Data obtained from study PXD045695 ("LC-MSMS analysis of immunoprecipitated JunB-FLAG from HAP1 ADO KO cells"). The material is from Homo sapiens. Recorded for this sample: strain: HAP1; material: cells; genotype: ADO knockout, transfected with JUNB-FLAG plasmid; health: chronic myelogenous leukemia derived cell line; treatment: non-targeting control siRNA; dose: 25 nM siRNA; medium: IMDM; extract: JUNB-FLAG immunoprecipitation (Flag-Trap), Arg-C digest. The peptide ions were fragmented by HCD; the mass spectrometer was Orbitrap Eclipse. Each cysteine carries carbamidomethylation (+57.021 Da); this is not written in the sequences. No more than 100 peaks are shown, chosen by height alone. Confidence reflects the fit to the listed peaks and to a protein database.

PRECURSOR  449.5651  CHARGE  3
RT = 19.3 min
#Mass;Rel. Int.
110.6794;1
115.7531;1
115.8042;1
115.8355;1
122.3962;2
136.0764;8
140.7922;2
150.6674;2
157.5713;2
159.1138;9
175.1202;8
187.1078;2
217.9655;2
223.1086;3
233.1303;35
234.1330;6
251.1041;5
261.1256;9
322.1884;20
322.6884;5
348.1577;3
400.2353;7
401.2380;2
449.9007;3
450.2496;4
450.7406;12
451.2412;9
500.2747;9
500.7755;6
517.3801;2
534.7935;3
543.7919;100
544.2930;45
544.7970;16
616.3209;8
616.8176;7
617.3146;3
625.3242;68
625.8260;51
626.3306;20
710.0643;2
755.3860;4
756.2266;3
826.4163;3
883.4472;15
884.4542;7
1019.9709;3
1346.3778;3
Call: PYSVGAESRPQR (confidence 0.99)
Modified residues: none; Elemental formula: C57H91N19O19; Calculated monoisotopic mass: 1345.6739 Da; Precursor mass error: -0.3 ppm; Measured neutral mass: 1345.673 Da
Peak assignments: y1 at 175.1202, y3 at 400.2353, y5++ at 322.1884, y9++ at 500.2747, y10++ at 543.7919, y11++ at 625.3242, b2 at 261.1256, b3 at 348.1577, y6-NH3 at 755.3860, y7-NH3 at 826.4163, y8-NH3 at 883.4472, y11-H2O++ at 616.3209, a2 at 233.1303, int SV-CO at 159.1138, int SV at 187.1078, int YS-CO at 223.1086, int YS at 251.1041, imm Y at 136.0764, a2 isotope at 234.1330, y5++ isotope at 322.6884, y3 isotope at 401.2380, y9++ isotope at 500.7755, y10++ isotope at 544.2930, y10++ 2nd isotope at 544.7970, y11-H2O++ isotope at 616.8176, y11-H2O++ 2nd isotope at 617.3146, y11++ isotope at 625.8260, y11++ 2nd isotope at 626.3306, y8-NH3 isotope at 884.4542